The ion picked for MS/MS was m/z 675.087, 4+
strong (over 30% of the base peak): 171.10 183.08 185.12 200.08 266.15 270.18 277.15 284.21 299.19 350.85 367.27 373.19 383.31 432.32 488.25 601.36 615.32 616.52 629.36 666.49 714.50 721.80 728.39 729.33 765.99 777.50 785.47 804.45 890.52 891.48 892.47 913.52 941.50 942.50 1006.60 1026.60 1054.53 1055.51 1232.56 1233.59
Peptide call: VYTHNLYYLAQVYQHLEMFEK(+8.01)
Confidence in the match: very strong, 99%
Alternatives: nothing close
Mods: a heavy SILAC label on K21 | Molecular formula: C121[13C]6H181N27[15N]2O34S | Protein: KIF-binding protein (KIFBP, Q96EK5) | Stretches of unproven order: V1-N5, A10-Q11, Y13-Q14, L16-F19, E20-K21
Peak annotations: 284.21 = y2, 804.45 = y6, 941.50 = y7, 1232.56 = y9, 666.49 = y10 2+, 765.99 = y12 2+, 615.32 = b5, 728.39 = b6, 891.48 = b7, 1054.53 = b8, 729.33 = b6 isotope, 892.47 = b7 isotope, 942.50 = y7 isotope, 1055.51 = b8 isotope, 1233.59 = y9 isotope

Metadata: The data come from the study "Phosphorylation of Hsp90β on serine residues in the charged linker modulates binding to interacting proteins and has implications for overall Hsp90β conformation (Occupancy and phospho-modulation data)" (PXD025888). Source organism: Homo sapiens. MS used: Orbitrap Fusion. The fragment scans are low resolution (about ±0.5 m/z).